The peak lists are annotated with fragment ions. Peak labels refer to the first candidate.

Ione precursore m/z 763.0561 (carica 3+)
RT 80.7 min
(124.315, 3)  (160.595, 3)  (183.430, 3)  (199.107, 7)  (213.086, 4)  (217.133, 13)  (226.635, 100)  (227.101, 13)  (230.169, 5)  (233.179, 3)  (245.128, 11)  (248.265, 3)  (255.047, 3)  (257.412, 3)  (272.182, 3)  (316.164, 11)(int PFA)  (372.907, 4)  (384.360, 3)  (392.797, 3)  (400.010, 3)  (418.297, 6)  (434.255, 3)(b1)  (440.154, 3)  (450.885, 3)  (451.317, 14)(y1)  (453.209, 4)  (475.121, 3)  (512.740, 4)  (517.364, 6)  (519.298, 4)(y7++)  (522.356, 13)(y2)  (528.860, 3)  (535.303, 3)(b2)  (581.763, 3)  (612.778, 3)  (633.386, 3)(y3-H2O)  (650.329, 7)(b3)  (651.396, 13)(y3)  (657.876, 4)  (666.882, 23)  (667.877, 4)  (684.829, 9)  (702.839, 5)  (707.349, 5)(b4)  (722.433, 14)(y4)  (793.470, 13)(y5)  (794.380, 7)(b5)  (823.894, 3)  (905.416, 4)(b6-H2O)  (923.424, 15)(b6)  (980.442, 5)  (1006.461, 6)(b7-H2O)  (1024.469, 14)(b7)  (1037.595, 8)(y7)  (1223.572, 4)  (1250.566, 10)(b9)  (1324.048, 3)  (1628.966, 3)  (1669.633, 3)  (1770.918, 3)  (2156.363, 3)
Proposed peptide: [+304.2071]-ETDGSETPEPFAAEAK[+304.2071], 99%
Monoisotopic mass: 2286.1513 Da
Error: -2.1 ppm
Intensity explained: 36%
Cleavages seen: 13 of 15
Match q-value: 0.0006
Protein's organism: Mus musculus

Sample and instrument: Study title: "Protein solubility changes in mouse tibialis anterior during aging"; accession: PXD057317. Species: Mus musculus. Sample conditions: material: tibialis anterior muscle; fraction: 30. For digestion, trypsin was used. MS/MS on Orbitrap Exploris 480, fragmentation by HCD.